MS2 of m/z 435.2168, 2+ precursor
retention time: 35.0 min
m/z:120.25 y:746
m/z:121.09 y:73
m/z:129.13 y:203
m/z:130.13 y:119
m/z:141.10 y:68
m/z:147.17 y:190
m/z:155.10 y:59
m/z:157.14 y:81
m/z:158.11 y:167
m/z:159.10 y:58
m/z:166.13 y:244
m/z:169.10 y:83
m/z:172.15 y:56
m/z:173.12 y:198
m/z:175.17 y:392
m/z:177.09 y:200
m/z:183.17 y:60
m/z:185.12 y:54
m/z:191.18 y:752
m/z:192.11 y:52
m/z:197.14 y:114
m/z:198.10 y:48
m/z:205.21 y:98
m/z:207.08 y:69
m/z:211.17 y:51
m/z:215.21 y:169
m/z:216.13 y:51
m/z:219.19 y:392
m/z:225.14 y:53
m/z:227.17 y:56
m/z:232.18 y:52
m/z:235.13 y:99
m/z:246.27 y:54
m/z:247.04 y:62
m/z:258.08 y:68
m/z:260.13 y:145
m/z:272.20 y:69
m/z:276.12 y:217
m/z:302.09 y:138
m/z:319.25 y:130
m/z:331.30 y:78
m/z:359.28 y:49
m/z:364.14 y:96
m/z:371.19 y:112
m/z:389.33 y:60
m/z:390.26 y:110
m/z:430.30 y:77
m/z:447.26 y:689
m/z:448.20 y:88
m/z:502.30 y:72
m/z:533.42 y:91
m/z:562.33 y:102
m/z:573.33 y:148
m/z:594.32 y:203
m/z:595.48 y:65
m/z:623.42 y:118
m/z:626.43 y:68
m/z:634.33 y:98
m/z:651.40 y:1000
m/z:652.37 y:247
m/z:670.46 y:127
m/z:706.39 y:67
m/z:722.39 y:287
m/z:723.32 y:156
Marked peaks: y_1-H2O (157.14), y_1-NH3 (158.11), y_1 (175.17), a_2 (191.18), y_2-NH3 or y_5-H2O 2+ (215.21), b_2 (219.19), y_2 (232.18), b_3-H2O (258.08), b_3 (276.12), y_3 (319.25), y_4 (390.26), y_5-NH3 (430.30), y_5 (447.26), y_5 13C (448.20), y_6 (594.32), y_6 13C (595.48), y_7-NH3 (634.33), y_7 (651.40), y_7 13C (652.37), y_8 (722.39), y_8 13C (723.32)
Best hit: FAGFGASGR - 99%
Mods: none
Formula: C39H56N12O11
Cleavages seen: 8 of 8
Order taken from the database: none

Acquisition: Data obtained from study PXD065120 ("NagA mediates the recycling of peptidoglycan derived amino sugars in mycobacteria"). Material from Mycolicibacterium smegmatis was analysed. Recorded for this sample: material: whole cells; medium: Middlebrook 7H9; time: mid-exponential phase (OD600 0.8); genotype: wild type. Enzyme: trypsin. The instrument was Orbitrap Fusion. Fragment masses are of low resolution, good to about 0.5 m/z.